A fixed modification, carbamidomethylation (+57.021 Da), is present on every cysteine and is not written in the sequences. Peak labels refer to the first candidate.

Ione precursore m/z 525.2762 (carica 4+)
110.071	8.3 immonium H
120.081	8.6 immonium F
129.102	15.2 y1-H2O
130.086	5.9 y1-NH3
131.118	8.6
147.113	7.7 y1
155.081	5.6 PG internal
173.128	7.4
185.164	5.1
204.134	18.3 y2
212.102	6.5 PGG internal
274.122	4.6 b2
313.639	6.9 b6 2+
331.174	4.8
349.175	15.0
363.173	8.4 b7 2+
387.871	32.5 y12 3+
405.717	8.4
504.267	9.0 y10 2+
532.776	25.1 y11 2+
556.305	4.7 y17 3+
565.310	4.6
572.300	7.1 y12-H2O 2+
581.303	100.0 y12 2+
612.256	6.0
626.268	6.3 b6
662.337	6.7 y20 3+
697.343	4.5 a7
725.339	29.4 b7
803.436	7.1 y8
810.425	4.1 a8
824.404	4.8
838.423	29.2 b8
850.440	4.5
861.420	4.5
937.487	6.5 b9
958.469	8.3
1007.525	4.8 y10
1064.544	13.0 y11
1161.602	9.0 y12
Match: LCSAHGVLVPGGFGVRGTEGK
Confidence in the match: 0.99
Molecular formula: C91H148N28O27S | Calculated mass: 2097.0789 Da | Precursor mass error: -1.5 ppm | Explained intensity: 83% | Cleavages seen: 12 of 20 | Species: Homo sapiens | Neutral mass: 2097.076 Da | Order taken from the database: S3-A4, H5-G6, G12-F13, G14-E19

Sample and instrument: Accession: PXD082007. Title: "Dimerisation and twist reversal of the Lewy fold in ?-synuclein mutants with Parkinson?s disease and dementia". The specimen is from Homo sapiens. Conditions of this sample: material: brain; extract: sarkosyl-insoluble fraction; method: label-free LC-MS/MS, Q Exactive Plus. Proteins were digested with trypsin. Fragmentation was done with HCD.